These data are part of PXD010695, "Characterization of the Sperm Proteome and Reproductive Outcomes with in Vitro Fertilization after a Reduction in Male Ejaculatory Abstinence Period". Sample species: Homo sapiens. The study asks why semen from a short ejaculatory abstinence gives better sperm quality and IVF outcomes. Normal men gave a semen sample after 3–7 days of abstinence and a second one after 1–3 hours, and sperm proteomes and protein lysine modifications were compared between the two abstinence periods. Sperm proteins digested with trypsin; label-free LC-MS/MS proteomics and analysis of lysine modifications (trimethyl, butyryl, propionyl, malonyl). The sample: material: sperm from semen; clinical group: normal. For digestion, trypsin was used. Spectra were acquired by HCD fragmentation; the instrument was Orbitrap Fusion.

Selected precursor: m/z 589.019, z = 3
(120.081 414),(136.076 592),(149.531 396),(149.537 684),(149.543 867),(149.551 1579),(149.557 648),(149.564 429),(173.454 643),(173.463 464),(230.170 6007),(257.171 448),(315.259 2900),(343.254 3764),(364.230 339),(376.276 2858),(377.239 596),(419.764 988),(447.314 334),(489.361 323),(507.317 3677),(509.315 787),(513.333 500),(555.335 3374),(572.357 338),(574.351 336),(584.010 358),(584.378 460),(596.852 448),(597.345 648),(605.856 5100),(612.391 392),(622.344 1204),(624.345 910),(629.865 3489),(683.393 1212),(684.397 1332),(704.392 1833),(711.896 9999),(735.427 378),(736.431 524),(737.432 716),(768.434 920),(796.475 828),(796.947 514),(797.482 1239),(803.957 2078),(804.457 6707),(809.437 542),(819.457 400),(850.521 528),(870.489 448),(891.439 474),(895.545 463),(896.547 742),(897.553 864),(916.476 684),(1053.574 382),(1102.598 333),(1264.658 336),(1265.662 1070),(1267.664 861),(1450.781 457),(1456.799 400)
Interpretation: no peptide assigned
Observed mass: 1764.035 Da